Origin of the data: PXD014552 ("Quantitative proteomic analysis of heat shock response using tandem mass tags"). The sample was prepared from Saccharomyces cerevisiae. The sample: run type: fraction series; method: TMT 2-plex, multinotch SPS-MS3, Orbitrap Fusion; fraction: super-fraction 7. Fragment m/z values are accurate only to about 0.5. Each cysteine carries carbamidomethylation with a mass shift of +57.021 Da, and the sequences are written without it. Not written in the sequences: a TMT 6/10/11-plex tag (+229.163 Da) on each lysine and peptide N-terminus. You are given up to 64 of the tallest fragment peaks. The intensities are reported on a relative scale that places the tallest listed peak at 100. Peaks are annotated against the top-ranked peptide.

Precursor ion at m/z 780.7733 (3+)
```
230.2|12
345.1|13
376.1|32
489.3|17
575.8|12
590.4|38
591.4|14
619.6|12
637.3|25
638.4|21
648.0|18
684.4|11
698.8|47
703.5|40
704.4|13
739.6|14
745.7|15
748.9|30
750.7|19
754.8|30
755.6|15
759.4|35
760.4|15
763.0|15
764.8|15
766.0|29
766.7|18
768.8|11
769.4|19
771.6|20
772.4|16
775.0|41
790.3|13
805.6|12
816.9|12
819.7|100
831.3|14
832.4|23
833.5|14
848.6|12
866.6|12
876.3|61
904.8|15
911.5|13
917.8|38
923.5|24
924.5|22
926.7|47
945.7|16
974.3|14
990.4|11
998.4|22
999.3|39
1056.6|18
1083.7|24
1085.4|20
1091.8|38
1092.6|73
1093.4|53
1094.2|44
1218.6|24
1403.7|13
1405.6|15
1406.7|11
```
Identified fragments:
376.1	y1
489.3	y2
590.4	y3
703.5	y4
832.4	y5
945.7	y6
831.3	y11^2+
911.5	y12^2+
637.3	y13^3+
998.4	y14^2+
345.1	b1
575.8	b6^2+
619.6	b7^2+
648.0	b8^2+
698.8	b9^2+
754.8	b10^2+
819.7	b11^2+
876.3	b12^2+
926.7	b13^2+
775.0	precursor-H2O^3+
591.4	y3 iso1
704.4	y4 iso1
833.5	y5 iso1
Leading candidate: DSSCKNSGTLELTLK
Confidence: firm, 99%
Theoretical neutral mass: 2339.2975 Da
Share of listed intensity explained: 43%
Backbone bonds with an ion: 13 of 14
Source protein: Cell wall mannoprotein CIS3 (CIS3, P47001)
Organism: Saccharomyces cerevisiae
Order not shown by the fragments: K5-N6